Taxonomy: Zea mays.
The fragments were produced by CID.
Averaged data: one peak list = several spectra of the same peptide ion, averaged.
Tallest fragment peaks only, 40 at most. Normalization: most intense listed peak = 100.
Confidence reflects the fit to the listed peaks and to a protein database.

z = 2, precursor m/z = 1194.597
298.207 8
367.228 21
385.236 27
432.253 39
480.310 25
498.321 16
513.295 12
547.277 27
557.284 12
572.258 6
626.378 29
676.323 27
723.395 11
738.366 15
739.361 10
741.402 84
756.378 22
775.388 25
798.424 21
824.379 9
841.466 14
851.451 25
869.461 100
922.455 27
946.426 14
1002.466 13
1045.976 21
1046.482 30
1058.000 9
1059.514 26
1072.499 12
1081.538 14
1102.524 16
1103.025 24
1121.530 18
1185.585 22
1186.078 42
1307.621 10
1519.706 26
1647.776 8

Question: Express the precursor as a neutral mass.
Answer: Result 2387.179 Da; calc: (m/z − 1.00728) × 2.

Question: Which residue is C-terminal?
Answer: That is lysine (K).

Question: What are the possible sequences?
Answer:
* ALLSLQDGAPDTFHFVEDWVK (99%)

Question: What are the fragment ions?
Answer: 298.207 b(3) | 367.228 b(4)-H2O | 385.236 b(4) | 432.253 y(3) | 480.310 b(5)-H2O | 498.321 b(5) | 547.277 y(4) | 626.378 b(6) | 676.323 y(5) | 723.395 b(7)-H2O | 741.402 b(7) | 775.388 y(6) | 798.424 b(8) | 824.379 y(14)(2+) | 841.466 a(9) | 851.451 b(9)-H2O | 869.461 b(9) | 922.455 y(7) | 1002.466 y(17)(2+) | 1045.976 y(18)(2+) | 1046.482 y(18)(2+) 13C | 1059.514 y(8) | 1081.538 b(11) | 1102.524 y(19)(2+) | 1103.025 y(19)(2+) 13C | 1121.530 b(20)(2+) | 1185.585 precursor-H2O(2+) | 1186.078 precursor-NH3(2+) | 1307.621 y(10) | 1519.706 y(12) | 1647.776 y(14)

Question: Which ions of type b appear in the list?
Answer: b3, b4, b5, b6, b7, b8, b9, b11 and b20.